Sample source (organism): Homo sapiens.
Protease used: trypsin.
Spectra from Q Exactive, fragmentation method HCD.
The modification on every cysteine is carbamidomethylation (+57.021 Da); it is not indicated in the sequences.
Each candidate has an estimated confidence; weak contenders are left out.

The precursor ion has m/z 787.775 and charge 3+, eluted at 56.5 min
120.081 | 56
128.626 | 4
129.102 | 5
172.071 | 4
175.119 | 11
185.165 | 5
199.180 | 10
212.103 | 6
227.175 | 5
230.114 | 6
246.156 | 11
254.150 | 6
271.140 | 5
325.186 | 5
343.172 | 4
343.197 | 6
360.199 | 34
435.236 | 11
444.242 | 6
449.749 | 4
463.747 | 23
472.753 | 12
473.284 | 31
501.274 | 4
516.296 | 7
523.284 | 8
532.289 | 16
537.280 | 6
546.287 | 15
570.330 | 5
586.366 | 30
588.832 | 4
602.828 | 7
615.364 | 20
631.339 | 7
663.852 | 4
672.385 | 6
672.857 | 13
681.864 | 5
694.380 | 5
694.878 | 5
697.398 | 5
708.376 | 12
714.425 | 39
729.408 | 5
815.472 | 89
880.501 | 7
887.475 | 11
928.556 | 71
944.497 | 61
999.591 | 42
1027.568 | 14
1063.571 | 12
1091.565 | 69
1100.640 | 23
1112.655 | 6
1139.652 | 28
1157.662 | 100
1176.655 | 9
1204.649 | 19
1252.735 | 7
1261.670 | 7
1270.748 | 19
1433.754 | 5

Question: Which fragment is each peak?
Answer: 175.119 y1 +R, 246.156 y2 +A, 360.199 y3 +N, 473.284 y4 +L, 586.366 y5 +L, 714.425 y6 +Q, 815.472 y7 +T, 928.556 y8 +L, 999.591 y9 +A, 1100.640 y10 +T, 1157.662 y11 +G, 1270.748 y12 +I, 516.296 b4, 615.364 b5 +V, 672.385 b6 +G, 729.408 b7 +G, 887.475 b9 +GT, 444.242 b9++, 944.497 b10 +G, 472.753 b10++, 1091.565 b11 +F, 546.287 b11++, 1204.649 b12 +I, 602.828 b12++, 1261.670 b13 +G, 631.339 b13++, 681.864 b14++ +T, 1433.754 b15 +A, 343.172 y3-NH3, 697.398 y6-NH3, 1139.652 y11-H2O, 570.330 y11-H2O++, 1252.735 y12-H2O, 435.236 b9-H2O++, 880.501 b10-CH4SO, 463.747 b10-H2O++, 1027.568 b11-CH4SO, 537.280 b11-H2O++, 672.857 b14-H2O++, 708.376 b15-H2O++, 1063.571 a11, 1176.655 a12, 172.071 int(GGG), 199.180 int(LL-CO), 212.103 int(TQ-H2O), 227.175 int(LL), 230.114 int(TQ), 271.140 int(VGGG), 325.186 int(LTQ-H2O), 343.197 int(LTQ), 120.081 immonium F

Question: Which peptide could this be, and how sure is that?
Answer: M[Oxidation]RVLVGGGTGFIGTALTQLLNAR
Conf.: near certain

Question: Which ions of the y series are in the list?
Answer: y1, y2, y3, y4, y5, y6, y7, y8, y9, y10, y11 and y12.